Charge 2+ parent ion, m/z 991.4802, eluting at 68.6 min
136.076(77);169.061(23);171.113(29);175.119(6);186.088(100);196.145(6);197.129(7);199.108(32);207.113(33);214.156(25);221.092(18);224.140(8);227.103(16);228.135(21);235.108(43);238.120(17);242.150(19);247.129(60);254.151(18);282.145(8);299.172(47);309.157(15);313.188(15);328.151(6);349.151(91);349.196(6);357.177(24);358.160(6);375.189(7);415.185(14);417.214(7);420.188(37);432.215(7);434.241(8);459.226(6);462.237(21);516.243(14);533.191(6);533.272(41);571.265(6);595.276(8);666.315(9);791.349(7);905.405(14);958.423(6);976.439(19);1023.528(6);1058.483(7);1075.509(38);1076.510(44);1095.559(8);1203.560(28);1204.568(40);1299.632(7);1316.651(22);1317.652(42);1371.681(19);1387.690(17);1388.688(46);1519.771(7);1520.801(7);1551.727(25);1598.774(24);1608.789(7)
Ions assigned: y(2) +ID at 247.129, y(3) +Q at 375.189, y(4) +G at 432.215, y(5) +Y at 595.276, y(6) +A at 666.315, b(2) +TP at 199.108, b(3) +E at 328.151, b(7) at 791.349, b(8) +N at 905.405, b(9) +A at 976.439, b(10) +V at 1075.509, b(11) +Q at 1203.560, b(12) +I at 1316.651, b(13) +A at 1387.690, y(3)-H2O at 357.177, y(3)-NH3 at 358.160, y(4)-NH3 at 415.185, b(9)-H2O at 958.423, b(10)-NH3 at 1058.483, b(12)-NH3 at 1299.632, a(2) at 171.113, internal AVQ at 299.172, internal QIA at 313.188, internal YNA at 349.151, internal AYGQ at 420.188, internal YGQI at 462.237, immonium Y at 136.076, b(10) isotope at 1076.510, b(11) isotope at 1204.568
Top candidate: TPEKDGYNAVQIAYGQID, almost certain
PTMs: none
Theoretical neutral mass: 1980.9429 Da
Bonds covered: 12 of 17
Protein match: Large ribosomal subunit protein uL3 (rplC, A0AAJ5V914)
Precursor neutral mass: 1980.946 Da
Peptide ends: one end was not made by the enzyme
Residues the ladder does not order: T1-P2, K4-Y7, I17-D18

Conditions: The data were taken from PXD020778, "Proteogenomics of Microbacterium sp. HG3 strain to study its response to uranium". The sample was taken from Microbacterium sp. Protease: trypsin. Instrument | Q Exactive HF.